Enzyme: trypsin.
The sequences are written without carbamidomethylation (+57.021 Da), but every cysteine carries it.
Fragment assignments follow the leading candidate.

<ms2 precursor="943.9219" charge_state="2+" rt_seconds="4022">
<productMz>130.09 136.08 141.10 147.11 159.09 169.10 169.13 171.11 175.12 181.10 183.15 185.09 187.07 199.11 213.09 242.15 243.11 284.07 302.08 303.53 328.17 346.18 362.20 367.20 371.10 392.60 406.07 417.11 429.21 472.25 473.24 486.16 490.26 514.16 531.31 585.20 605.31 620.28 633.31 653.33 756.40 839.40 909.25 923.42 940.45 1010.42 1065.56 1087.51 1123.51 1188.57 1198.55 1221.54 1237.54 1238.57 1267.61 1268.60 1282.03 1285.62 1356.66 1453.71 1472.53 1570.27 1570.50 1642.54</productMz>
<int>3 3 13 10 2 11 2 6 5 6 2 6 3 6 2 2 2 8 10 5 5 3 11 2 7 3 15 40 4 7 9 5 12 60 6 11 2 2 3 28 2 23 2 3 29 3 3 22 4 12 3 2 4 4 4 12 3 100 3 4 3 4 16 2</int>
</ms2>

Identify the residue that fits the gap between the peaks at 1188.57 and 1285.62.
The distance between the peaks is 97.05, which fits the residue mass of proline (P), 97.05.

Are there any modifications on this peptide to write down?
None to report.

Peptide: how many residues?
Number of residues: 16.

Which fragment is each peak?
130.09 [y1-NH3+], 136.08 [Y immonium], 141.10 [internal PA-CO], 147.11 [y1+], 159.09 [W immonium], 169.10 [internal PA], 171.11 [internal PT-CO], 181.10 [internal PT-H2O], 185.09 [internal DP-CO], 187.07 [internal AD], 199.11 [internal PT], 213.09 [internal DP], 243.11 [internal QN], 328.17 [internal PTF-H2O], 346.18 [internal PTF], 362.20 [y3+], 367.20 [internal PAPT], 472.25 [y4-H2O+], 473.24 [y4-NH3+], 490.26 [y4+], 633.31 [internal PTFTW], 653.33 [y5+], 839.40 [y6+], 923.42 [y7-NH3+], 940.45 [y7+], 1087.51 [y8+], 1188.57 [y9+], 1267.61 [y10-H2O+], 1268.60 [y10-NH3+], 1285.62 [y10+], 1356.66 [y11+], 1453.71 [y12+]

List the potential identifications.
CSADPAPTFTWYQNTK
Assignment confidence: almost certain, 99%

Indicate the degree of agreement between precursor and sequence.
Error in ppm: -0.7 (calculated m/z 943.9225).

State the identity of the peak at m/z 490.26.
Ion: y4+. m/z: 490.26. Corresponds to the last 4 residues (QNTK), charge 1+.

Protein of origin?
non-specific serine/threonine protein kinase (A0A5K4ELN3), residues 237 to 252; it is shared, with other genes numbering 1.